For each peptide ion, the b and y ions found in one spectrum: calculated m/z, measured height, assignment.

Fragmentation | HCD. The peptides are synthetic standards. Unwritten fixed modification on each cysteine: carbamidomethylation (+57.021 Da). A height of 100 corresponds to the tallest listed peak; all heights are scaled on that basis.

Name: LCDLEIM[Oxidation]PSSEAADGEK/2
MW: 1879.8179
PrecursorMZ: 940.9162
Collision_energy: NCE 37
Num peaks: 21
147.1128 11 y1
274.1220 25 b2
276.1554 3 y2
333.1768 30 y3
389.1489 100 b3
448.2038 24 y4
495.7224 1 y10++
502.2330 9 b4
519.2409 24 y5
569.2401 1 y11++
590.2780 29 y6
631.2756 14 b5
719.3206 8 y7
744.3597 2 b6
806.3527 12 y8
891.3951 1 b7
893.3847 8 y9
990.4374 66 y10
1137.4729 9 y11
1250.5569 4 y12
1379.5995 1 y13

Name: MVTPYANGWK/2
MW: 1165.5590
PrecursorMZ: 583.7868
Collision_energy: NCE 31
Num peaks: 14
147.1128 15 y1
231.1162 63 b2
332.1638 27 b3
369.6821 4 y6++
390.2136 7 y3
418.2085 58 y7++
468.7323 22 y8++
504.2565 12 y4
575.2936 33 y5
738.3569 28 y6
834.3815 3 b8
835.4097 100 y7
936.4574 69 y8
1035.5258 6 y9

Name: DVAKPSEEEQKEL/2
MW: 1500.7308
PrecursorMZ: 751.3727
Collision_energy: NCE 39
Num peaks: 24
132.1019 5 y1
215.1026 100 b2
261.1445 2 y2
286.1397 23 b3
389.2395 27 y3
414.2347 3 b4
496.2326 1 y8++
511.2875 5 b5
517.2980 6 y4
544.7590 2 y9++
598.3195 2 b6
608.8064 2 y10++
646.3406 3 y5
727.3621 5 b7
775.3832 3 y6
856.4047 8 b8
904.4258 1 y7
985.4473 6 b9
991.4578 4 y8
1088.5106 23 y9
1113.5059 4 b10
1216.6056 2 y10
1241.6008 1 b11
1287.6427 2 y11

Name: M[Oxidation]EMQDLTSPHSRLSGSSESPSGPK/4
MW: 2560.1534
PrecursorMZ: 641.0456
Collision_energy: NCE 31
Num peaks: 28
147.1128 9 y1
243.1396 4 y5++
244.1656 13 y2
277.0853 36 b2
301.1870 11 y3
408.1258 25 b3
485.2718 14 y5
504.9182 24 y15+++
537.2692 61 y16+++
566.2798 27 y17+++
572.3038 14 y6
599.9624 18 y18+++
637.6570 24 y19+++
651.2113 15 b5
675.9994 18 y20+++
688.3442 27 y14++
701.3464 12 y7
718.6855 17 y21+++
756.8737 22 y15++
762.3657 31 y22+++
788.3785 13 y8
805.4001 100 y16++
848.9161 51 y17++
875.4105 7 y9
899.4399 52 y18++
932.4319 11 y10
955.9819 12 y19++
1013.4954 31 y20++

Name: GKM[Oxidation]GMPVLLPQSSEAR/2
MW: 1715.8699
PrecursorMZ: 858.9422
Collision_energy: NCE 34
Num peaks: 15
175.1190 10 y1
186.1237 6 b2
246.1561 5 y2
390.1806 3 b4
521.2211 9 b5
549.2627 3 y5
774.3741 35 y7
830.4263 3 b8
830.4315 3 y15++
887.4581 13 y8
1000.5422 17 y9
1099.6106 4 y10
1196.6633 100 y11
1327.7039 4 y12
1384.7253 12 y13

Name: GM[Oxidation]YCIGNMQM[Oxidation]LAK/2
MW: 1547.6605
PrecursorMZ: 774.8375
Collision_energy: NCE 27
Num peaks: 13
147.1128 17 y1
205.0641 35 b2
218.1499 7 y2
368.1275 19 b3
528.1581 9 b4
606.3279 8 y5
641.2422 12 b5
672.8091 31 y11++
737.3685 9 y6
851.4114 12 y7
908.4329 100 y8
1021.5169 43 y9
1181.5476 31 y10

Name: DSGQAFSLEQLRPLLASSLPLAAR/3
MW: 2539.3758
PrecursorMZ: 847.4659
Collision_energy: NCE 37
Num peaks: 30
175.1190 31 y1
203.0663 39 b2
246.1561 2 y2
260.0877 6 b3
264.1686 3 y5++
317.1932 3 y3
388.1463 23 b4
430.2773 2 y4
459.1834 19 b5
527.3300 27 y5
556.3453 1 y11++
604.8717 2 y12++
606.2518 3 b6
640.4141 6 y6
682.9222 15 y13++
727.4461 11 y7
739.4643 10 y14++
803.4936 29 y15++
814.4781 14 y8
868.0149 36 y16++
885.5153 19 y9
924.5569 35 y17++
968.0729 100 y18++
998.5993 12 y10
1041.6072 97 y19++
1077.1257 80 y20++
1141.1550 3 y21++
1169.6656 6 y22++
1208.7361 46 y12
1332.6543 1 b12